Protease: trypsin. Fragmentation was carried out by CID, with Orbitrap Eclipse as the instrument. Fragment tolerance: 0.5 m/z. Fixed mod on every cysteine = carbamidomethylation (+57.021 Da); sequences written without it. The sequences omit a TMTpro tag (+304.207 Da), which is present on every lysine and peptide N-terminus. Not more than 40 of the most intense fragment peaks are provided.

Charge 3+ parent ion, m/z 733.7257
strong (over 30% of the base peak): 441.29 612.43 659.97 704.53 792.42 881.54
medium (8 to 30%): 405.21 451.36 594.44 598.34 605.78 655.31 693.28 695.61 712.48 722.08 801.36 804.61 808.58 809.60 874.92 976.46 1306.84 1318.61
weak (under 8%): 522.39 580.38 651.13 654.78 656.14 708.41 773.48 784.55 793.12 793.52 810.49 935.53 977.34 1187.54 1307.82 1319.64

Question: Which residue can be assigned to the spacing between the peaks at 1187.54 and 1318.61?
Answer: The peaks are 131.07 apart, matching methionine (M) with residue mass 131.04.

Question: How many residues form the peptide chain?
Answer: The peptide is 13 residues long.

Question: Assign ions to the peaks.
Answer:
  451.36 y(1) +K
  598.34 y(2) +F
  784.55 y(3) +W
  881.54 y(4) +P
  441.29 y(4)(2+)
  612.43 y(7)(2+) +PNM
  704.53 y(9)(2+) +PS
  792.42 b(4)
  976.46 b(6) +PS
  1187.54 b(8) +PN
  594.44 b(8)(2+)
  1318.61 b(9) +M
  659.97 b(9)(2+)
  708.41 b(10)(2+) +P
  801.36 b(11)(2+) +W
  874.92 b(12)(2+) +F
  580.38 y(2)-H2O
  522.39 a(2)
  977.34 b(6) M+1
  1319.64 b(9) M+1

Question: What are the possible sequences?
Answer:
- NMLEPSPNMPWFK: very strong, 99%

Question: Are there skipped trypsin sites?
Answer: No site was missed.